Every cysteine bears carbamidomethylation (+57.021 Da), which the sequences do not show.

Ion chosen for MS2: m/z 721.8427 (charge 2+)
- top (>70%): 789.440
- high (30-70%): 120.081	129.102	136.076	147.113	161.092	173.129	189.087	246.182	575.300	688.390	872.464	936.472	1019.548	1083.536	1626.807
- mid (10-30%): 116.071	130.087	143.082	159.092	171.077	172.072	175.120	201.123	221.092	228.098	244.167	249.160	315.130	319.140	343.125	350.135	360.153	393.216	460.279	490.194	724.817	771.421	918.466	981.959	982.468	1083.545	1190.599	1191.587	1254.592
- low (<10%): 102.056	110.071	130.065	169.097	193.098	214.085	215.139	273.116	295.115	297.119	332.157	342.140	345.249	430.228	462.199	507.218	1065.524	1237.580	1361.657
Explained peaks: 120.081 imm F | 129.102 y(1)-H2O | 130.087 y(1)-NH3 | 147.113 y(1) | 161.092 a(2) | 171.077 b(2)-H2O | 172.072 int GN | 189.087 b(2) | 215.139 int TL | 228.098 b(3)-H2O | 246.182 y(2) | 319.140 int GNF | 332.157 a(4) | 342.140 b(4)-H2O | 343.125 b(4)-NH3 | 345.249 y(3) | 360.153 b(4) | 460.279 y(4) | 490.194 b(5)-NH3 | 507.218 b(5) | 575.300 y(5) | 688.390 y(6) | 771.421 y(7)-H2O | 789.440 y(7) | 918.466 y(8)-H2O | 936.472 y(8) | 1019.548 y(9)-CH4SO | 1065.524 y(9)-H2O | 1083.536 y(9) | 1190.599 y(11)-CH4SO | 1237.580 y(11)-NH3 | 1254.592 y(11)
ID: STGNFM(ox)TLDDVVK
Certainty: 0.99
Calculated mass: 1441.6759 Da; Precursor error: -3.5 ppm; Explained intensity: 60%; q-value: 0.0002; Protein match: leucine--tRNA ligase (SMACR_08166, A0A8S8ZKG9); Position in protein: 763-775; Measured neutral mass: 1441.671 Da; Order not shown by the fragments: S1-T2, G3-N4

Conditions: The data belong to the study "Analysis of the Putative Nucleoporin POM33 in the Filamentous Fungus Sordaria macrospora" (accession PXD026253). The specimen is from Sordaria macrospora. The sample: material: mycelium; medium: biomalt maize medium (BMM), liquid; time: 3 days growth; extract: anti-TagRFP-T pulldown, in-gel tryptic digest. Protease for the digest: trypsin. The instrument was Q Exactive HF. Note that fragments of known charge are reported as if singly charged.